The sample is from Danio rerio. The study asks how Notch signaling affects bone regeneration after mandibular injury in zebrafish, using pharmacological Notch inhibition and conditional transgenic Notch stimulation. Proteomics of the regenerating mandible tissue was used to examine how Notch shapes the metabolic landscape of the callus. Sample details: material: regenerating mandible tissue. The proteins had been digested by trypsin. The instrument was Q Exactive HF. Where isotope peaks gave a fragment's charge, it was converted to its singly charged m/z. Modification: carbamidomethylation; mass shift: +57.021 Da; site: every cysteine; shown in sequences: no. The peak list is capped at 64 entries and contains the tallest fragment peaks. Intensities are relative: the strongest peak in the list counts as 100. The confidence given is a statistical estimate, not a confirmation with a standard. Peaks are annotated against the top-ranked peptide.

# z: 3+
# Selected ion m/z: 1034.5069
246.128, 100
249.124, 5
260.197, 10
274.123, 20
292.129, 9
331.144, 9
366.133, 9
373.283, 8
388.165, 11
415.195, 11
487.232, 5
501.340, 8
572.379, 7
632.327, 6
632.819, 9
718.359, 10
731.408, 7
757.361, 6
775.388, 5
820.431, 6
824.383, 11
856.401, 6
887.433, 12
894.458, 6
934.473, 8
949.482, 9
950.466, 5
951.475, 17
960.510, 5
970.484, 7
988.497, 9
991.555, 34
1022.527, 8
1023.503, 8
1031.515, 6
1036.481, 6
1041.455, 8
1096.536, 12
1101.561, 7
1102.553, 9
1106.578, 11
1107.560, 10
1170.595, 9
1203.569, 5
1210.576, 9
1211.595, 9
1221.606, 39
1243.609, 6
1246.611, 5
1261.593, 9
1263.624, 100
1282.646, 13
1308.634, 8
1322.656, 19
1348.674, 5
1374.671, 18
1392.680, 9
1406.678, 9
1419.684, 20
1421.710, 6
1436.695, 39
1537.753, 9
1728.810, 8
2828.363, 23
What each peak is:
246.128: a2
260.197: y2
274.123: b2
292.129: int YQ
331.144: b3
373.283: y3
388.165: b4
487.232: b5
501.340: y4
572.379: y5
894.458: b8
991.555: y9
1031.515: b9
1106.578: y10
1221.606: y11
1243.609: b11-H2O
1261.593: b11
1322.656: y12
1348.674: y23-H2O 2+
1374.671: b12
1419.684: y13-NH3
1436.695: y13
1537.753: b13
2828.363: y25
Potential peptides:
  CIGGVIFFHETLYQNTDDGTNFAQLIK, probability 99%
Molecular formula: C140H209N35O43S
Calculated mass: 3100.4964 Da
Precursor error: +0.8 ppm
Cleavages seen: 18 of 26
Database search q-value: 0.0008
From protein: Fructose-bisphosphate aldolase C-B (aldocb, Q8JH70)
Protein positions: 73-99
Taxon: Danio rerio
Neutral mass: 3100.499 Da